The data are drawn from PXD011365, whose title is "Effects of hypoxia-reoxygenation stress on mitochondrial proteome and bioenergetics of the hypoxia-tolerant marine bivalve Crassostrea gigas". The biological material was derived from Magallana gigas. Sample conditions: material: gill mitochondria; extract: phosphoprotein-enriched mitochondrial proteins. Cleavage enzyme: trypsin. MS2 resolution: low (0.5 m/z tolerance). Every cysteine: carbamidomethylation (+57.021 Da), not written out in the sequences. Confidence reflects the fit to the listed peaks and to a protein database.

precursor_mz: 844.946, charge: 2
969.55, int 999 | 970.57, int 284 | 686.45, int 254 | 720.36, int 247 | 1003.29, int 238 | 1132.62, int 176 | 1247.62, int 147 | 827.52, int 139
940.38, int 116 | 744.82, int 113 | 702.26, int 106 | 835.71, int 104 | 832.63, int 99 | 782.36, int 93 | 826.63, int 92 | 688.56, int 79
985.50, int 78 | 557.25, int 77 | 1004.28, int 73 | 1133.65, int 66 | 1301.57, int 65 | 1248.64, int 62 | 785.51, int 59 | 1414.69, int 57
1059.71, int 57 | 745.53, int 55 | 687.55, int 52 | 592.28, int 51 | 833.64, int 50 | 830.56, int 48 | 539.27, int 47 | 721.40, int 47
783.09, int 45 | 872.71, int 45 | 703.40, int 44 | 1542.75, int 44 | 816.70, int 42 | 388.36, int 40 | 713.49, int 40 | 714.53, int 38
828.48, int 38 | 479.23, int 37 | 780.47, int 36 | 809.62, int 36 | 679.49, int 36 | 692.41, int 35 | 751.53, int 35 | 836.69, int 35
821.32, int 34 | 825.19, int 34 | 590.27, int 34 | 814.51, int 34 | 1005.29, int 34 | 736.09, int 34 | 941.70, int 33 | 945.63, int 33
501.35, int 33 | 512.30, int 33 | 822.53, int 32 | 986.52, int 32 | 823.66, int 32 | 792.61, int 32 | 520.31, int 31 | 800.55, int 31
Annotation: 388.36 (y3+), 501.35 (y4+), 539.27 (b5-H2O+), 557.25 (b5+), 686.45 (y6+), 687.55 (y6+ 13C), 702.26 (b6-H2O+), 720.36 (b6+), 721.40 (b6+ 13C), 744.82 (y13++), 785.51 (y7+), 835.71 (p-H2O++), 969.55 (y9+), 970.57 (y9+ 13C), 985.50 (b9-H2O+), 1003.29 (b9+), 1004.28 (b9+ 13C), 1132.62 (y10+), 1133.65 (y10+ 13C), 1247.62 (y11+), 1248.64 (y11+ 13C), 1301.57 (b12+), 1414.69 (b13+), 1542.75 (b14+)
Candidates:
#1 AEIQDYPSVGQIIQK: 0.95
Theoretical neutral mass: 1687.8781 Da; Bond coverage: 10 of 14; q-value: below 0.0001; Precursor neutral mass: 1687.877 Da; Order not shown by the fragments: A1-E2, I3-Q4, P7-S8, G10-Q11